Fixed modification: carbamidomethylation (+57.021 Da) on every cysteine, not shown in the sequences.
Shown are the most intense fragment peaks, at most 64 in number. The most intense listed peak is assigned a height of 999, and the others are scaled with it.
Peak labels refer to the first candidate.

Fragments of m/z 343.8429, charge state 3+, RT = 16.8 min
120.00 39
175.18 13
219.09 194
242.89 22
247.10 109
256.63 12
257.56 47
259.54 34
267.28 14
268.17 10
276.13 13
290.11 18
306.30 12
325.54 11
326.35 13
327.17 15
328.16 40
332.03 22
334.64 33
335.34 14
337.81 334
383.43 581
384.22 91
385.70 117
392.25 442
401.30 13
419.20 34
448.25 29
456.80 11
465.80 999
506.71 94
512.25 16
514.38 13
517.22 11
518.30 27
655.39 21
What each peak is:
ion	m/z
y3	419.20
y4	518.30
y4(2+)	259.54
y5	655.39
y5(2+)	328.16
y6(2+)	392.25
y7(2+)	465.80
b2	247.10
b4	512.25
y6-H2O(2+)	383.43
a2 or y5(3+)	219.09
parent-H2O(3+)	337.81
F immonium	120.00
Possible peptides: {"VFQHVEDR": "99%"}
PTMs: none | Explained intensity: 82% | Cleavages seen: 5 of 7 | From protein: NADH dehydrogenase-like protein YjlD (yjlD, P80861) | Observed mass: 1028.507 Da | Order not fixed by the main ion series: E6-R8

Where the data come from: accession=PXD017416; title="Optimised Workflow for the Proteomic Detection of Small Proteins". Sample: Bacillus subtilis subsp. subtilis str. 168. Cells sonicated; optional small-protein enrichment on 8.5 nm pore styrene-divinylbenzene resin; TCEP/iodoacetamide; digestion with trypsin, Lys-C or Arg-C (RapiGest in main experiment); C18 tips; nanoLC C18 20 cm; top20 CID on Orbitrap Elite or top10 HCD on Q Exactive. The sample: strain: 168 trp+; material: cells; extract: trypsin digest; method: LTQ Orbitrap Elite, CID. Protein digestion was performed with trypsin. MS/MS fragmentation: CID. Expect fragment mass errors of up to 0.5 m/z.